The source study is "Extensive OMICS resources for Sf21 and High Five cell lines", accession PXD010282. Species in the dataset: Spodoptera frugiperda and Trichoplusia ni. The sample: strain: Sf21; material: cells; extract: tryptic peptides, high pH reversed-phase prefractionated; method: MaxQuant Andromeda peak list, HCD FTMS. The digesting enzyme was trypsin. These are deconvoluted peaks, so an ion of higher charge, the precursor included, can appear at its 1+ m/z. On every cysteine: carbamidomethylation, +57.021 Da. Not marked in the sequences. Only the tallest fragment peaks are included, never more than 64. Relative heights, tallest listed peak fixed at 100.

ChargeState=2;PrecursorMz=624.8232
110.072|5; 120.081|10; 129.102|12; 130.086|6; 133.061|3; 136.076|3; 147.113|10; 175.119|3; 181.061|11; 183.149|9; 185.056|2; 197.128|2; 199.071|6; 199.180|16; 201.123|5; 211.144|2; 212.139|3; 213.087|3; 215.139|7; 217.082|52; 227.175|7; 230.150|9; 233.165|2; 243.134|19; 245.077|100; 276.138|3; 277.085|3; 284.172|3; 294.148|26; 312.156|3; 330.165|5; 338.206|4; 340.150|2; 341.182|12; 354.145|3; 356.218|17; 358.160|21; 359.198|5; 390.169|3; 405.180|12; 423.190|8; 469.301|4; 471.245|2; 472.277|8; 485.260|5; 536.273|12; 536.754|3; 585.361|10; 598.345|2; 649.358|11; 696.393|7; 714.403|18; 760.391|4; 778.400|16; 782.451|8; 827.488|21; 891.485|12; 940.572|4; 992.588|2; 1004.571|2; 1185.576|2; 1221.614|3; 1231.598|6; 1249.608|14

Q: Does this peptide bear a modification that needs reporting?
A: Yes. The peptide carries the following: oxidation on M9.

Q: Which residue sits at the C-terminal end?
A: K = lysine.

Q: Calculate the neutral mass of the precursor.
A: 1247.632 Da, where the mass equals 2 times (m/z − 1.00728).

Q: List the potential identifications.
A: DEIIELLEM(ox)K (99%)

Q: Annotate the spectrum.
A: y1-H2O 129.102; y1-NH3 130.086; y1 147.113; II-CO internal 199.180; EI-CO internal 215.139; a2 217.082; II internal 227.175; y2-CH4SO 230.150; EI internal 243.134; b2 245.077; y2-H2O 276.138; EM(ox) internal 277.085; y2 294.148; a3 330.165; EII-H2O internal 338.206; b3-H2O 340.150; EII internal 356.218; b3 358.160; LEM(ox) internal 390.169; y3-H2O 405.180; y3 423.190; IIEL internal 469.301; b4 471.245; y4-CH4SO 472.277; EIIE internal 485.260; y4 536.273; y5-CH4SO 585.361; y5 649.358; y6-CH4SO 714.403; y6-H2O 760.391; y6 778.400; y7-CH4SO 827.488; y7 891.485; y8-CH4SO 940.572; y8 1004.571